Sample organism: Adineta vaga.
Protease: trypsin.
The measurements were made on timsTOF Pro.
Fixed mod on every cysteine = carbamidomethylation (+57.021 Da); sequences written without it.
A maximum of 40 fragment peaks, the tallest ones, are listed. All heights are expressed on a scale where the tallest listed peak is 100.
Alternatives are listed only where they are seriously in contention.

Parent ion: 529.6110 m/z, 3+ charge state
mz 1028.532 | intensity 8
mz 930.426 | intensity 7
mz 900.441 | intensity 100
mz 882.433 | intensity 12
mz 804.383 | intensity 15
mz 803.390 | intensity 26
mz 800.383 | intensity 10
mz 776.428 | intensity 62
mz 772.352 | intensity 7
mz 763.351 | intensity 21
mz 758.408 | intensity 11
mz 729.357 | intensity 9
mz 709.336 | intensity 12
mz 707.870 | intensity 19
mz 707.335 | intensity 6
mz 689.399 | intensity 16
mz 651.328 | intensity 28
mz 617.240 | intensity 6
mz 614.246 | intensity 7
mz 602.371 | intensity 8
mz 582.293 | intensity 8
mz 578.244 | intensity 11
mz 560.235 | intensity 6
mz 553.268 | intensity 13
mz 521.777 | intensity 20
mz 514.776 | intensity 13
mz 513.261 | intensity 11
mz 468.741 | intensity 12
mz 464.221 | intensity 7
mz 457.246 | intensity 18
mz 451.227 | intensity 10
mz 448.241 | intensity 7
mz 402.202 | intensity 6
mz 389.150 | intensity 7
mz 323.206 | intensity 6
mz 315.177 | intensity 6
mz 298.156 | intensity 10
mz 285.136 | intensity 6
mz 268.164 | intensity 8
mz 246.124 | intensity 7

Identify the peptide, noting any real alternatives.
ATLSWKPPKDDGGSK (firm)

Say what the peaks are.
268.164 is b3-H2O, 323.206 is internal-KPP, 402.202 is y8(2+), 514.776 is y10(2+), 560.235 is y6-H2O, 578.244 is y6, 651.328 is y12(2+), 707.870 is y13(2+), 758.408 is y14(2+), 803.390 is y8, 882.433 is y9-H2O, 900.441 is y9, 1028.532 is y10

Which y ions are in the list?
y6, y8, y9, y10, y12, y13 and y14.

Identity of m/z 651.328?
m/z 651.328, ion y12(2+), the last 12 residues (SWKPPKDDGGSK), charge 2+.

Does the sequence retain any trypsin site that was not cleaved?
Count: 1. Location: after K9.

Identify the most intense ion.
The signal at m/z 900.441 is annotated y9: the last 9 residues (PPKDDGGSK), charge 1+.